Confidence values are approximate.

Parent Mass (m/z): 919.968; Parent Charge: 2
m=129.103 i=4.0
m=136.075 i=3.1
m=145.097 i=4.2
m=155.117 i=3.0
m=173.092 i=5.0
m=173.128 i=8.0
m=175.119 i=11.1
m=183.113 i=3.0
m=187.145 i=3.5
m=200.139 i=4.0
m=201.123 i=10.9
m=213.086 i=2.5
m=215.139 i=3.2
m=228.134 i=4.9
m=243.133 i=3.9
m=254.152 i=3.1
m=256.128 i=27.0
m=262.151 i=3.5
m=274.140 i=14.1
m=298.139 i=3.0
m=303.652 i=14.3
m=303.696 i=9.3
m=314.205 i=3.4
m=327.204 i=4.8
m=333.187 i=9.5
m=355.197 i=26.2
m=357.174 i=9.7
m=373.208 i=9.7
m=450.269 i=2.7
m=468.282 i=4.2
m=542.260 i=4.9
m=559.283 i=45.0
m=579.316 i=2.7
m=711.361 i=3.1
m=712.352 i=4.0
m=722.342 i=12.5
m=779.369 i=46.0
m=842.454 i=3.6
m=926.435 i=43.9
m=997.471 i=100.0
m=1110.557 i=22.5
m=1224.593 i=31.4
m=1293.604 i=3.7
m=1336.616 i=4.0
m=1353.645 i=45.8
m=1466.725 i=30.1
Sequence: TATVLENIAFGYPEASR [0.99]
PTMs: none
Formula: C82H127N21O27
Intensity explained: 91%
Bond coverage: 14 of 16
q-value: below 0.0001
From protein: ABC transporter ATP-binding protein (IGS65_002855, A0AAX1K3S8)
Residues: 428-444
Observed mass: 1837.921 Da
Peak labels: imm. Y (136.075), a2+ (145.097), b2+ (173.092), internal TV-CO (173.128), y1+ (175.119), internal TV-H2O (183.113), internal NI-CO (200.139), internal TV (201.123), internal LE-CO (215.139), internal NI (228.134), internal LE (243.133), b3-H2O+ (256.128), y2+ (262.151), b3+ (274.140), internal PEA (298.139), internal TVL (314.205), y3+ (333.187), b4-H2O+ (355.197), internal LEN (357.174), b4+ (373.208), b5-H2O+ (468.282), y5-NH3+ (542.260), y5+ (559.283), b7-H2O+ (711.361), b7-NH3+ (712.352), y6+ (722.342), y7+ (779.369), b8+ (842.454), y8+ (926.435), y9+ (997.471), y10+ (1110.557), y11+ (1224.593), y12-NH3+ (1336.616), y12+ (1353.645), y13+ (1466.725)

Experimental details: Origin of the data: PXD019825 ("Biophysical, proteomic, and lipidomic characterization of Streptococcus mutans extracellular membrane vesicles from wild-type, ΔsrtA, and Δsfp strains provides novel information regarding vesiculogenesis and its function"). The sample was prepared from Streptococcus mutans serotype C. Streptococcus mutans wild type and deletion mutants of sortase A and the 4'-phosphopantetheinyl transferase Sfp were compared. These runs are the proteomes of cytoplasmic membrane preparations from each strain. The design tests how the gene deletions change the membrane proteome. Conditions of this sample: material: cytoplasmic membrane; medium: Terleckyj defined medium; genotype: wild type. Digestion protease: trypsin. The instrument in this experiment was Q Exactive HF.